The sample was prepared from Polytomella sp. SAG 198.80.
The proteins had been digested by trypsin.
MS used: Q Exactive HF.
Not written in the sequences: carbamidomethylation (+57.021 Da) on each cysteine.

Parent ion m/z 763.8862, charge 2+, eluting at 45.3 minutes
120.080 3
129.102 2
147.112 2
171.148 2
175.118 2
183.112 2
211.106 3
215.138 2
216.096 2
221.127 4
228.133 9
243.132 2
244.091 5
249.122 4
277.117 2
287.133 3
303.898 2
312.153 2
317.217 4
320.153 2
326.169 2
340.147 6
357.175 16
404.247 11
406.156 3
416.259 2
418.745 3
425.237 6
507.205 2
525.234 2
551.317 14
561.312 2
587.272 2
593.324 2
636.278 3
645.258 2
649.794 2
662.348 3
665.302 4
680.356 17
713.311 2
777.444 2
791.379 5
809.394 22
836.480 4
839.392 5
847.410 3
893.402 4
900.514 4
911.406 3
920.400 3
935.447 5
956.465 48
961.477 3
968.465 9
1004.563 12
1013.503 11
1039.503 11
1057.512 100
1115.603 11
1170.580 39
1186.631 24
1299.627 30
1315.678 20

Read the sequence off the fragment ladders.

The precursor appears at m/z 763.8862 with charge 2+; its neutral mass is 1525.758 Da.

y ions, from the C-terminus, starting at water plus a proton (19.018):
y1 147.112: +128.094 = K
y3 317.217: +170.105 = maybe A + V, or G + L/I; order not shown
y4 404.247: +87.030 = S
y5 551.317: +147.070 = F
y6 680.356: +129.039 = E
y7 809.394: +129.038 = E
y8 956.465: +147.071 = F
y9 1057.512: +101.047 = T
y11 1299.627: +242.115 = maybe E + L/I, or N + Q; order not shown
Gap between the last y ion and the whole peptide (MH+): 227.14 = maybe A + R, or L/I + N, or Q + V; order not shown

b ladder, read from the N-terminal end, beginning with a proton (1.007):
b2 228.133: +227.126 = maybe A + R, or L/I + N, or Q + V; order not shown
b3 357.175: +129.042 = E
b(n) 847.410: +490.235 = a gap, not read here

Between the cleavages of b 357.175 and y 1057.512, by the precursor mass: 113.09 = L/I

From these steps alone: [227.126 Da]ELTFEEFS[170.105 Da]K. Each L may be isoleucine.

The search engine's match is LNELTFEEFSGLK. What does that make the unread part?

227.126 Da is LN, whose residues add up to 227.127.
170.105 Da is GL, whose residues add up to 170.106.
Whole peptide: calculated 1525.766 Da, measured 1525.758.

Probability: 0.99
Ions assigned: 1057.512 y9; 956.465 y8; 1299.627 y11; 809.394 y7; 680.356 y6; 357.175 b3; 551.317 y5; 404.247 y4; 1039.503 y9-H2O; 228.133 b2; 340.147 b3-NH3; 244.091 internal NE; 221.127 internal TF-CO; 249.122 internal TF; 317.217 y3; 406.156 internal FEE; 120.080 imm(F); 662.348 y6-H2O; 211.106 b2-NH3; 847.410 b7; 507.205 internal TFEE; 216.096 internal NE-CO; 215.138 internal LT; 129.102 y1-H2O; 147.112 y1; 243.132 internal EL; 277.117 internal FE